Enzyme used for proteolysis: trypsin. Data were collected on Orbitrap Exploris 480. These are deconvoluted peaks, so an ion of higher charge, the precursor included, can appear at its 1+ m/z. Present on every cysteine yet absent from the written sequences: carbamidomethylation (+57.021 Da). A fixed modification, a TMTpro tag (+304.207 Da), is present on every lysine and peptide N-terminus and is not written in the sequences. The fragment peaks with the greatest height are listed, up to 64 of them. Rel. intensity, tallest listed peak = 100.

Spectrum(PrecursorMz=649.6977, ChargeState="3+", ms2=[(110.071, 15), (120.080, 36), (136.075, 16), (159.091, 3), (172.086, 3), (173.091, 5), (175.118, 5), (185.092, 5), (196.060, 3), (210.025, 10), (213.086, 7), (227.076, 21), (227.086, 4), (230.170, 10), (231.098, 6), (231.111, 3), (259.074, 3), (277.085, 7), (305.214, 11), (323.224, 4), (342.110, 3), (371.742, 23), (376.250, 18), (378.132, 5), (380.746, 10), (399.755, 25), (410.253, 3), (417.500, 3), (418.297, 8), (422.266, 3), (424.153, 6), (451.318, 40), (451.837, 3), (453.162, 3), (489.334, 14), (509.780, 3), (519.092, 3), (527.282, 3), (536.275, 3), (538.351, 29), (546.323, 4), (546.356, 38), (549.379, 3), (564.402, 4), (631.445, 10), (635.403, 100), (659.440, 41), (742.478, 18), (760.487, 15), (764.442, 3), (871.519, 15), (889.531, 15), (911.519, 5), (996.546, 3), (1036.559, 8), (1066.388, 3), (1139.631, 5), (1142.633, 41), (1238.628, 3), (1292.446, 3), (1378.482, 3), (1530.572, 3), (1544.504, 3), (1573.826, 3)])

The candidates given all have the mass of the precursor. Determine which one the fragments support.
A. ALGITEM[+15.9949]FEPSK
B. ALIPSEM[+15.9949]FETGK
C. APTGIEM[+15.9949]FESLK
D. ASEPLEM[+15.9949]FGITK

Select A (ALGITEM[+15.9949]FEPSK). The counts of b and y ions that match are 12 for A, 3 for B, 3 for C and 2 for D.

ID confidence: 99%
Peak assignments: 451.318 = y1, 538.351 = y2, 635.403 = y3, 764.442 = y4, 911.519 = y5, 376.250 = b1, 489.334 = b2, 546.356 = b3, 659.440 = b4, 760.487 = b5, 889.531 = b6, 1036.559 = b7, 742.478 = b5-H2O, 871.519 = b6-H2O, 631.445 = a4, 185.092 = int(PS), 213.086 = int(TE-H2O), 231.098 = int(TE), 259.074 = int(EM[+15.9949]-H2O), 277.085 = int(EM[+15.9949]), 378.132 = int(TEM[+15.9949]), 424.153 = int(EM[+15.9949]F), 120.080 = Imm-F, 305.214 = whole tag